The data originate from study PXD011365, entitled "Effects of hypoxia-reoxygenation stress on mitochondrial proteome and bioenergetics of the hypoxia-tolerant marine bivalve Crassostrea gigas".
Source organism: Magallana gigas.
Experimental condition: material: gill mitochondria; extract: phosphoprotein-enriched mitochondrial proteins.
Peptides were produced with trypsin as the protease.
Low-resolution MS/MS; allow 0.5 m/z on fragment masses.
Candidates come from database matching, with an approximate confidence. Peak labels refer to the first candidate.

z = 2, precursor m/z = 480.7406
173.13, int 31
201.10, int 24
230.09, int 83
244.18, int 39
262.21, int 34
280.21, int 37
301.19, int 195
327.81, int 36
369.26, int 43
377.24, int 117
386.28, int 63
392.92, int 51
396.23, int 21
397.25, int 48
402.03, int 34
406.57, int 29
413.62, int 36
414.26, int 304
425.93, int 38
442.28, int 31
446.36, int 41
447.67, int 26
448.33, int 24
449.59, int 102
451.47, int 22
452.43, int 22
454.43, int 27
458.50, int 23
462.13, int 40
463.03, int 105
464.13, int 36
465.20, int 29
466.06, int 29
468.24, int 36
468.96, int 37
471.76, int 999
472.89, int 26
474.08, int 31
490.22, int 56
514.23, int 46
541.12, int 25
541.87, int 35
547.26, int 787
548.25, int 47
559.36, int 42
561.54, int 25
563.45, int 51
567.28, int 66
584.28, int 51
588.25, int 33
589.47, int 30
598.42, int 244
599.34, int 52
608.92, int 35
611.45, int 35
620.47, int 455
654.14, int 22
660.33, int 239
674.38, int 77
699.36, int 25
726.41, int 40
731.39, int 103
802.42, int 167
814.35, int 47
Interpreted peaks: 230.09 = b_2, 262.21 = y_2, 301.19 = b_3, 377.24 = y_3, 396.23 = b_4-H2O, 397.25 = b_4-NH3, 414.26 = b_4, 471.76 = p-H2O²⁺, 490.22 = y_4, 547.26 = y_5, 548.25 = y_5 isotope, 567.28 = b_6-NH3, 584.28 = b_6, 660.33 = y_6, 699.36 = b_7, 731.39 = y_7
Candidates, best first:
1. DNAIGIDSR, 99%
Mods: none
Chemical formula: C38H65N13O16
Bonds covered: 6 of 8
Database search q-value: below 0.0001
Residues whose order the peaks leave open: D1-N2, S8-R9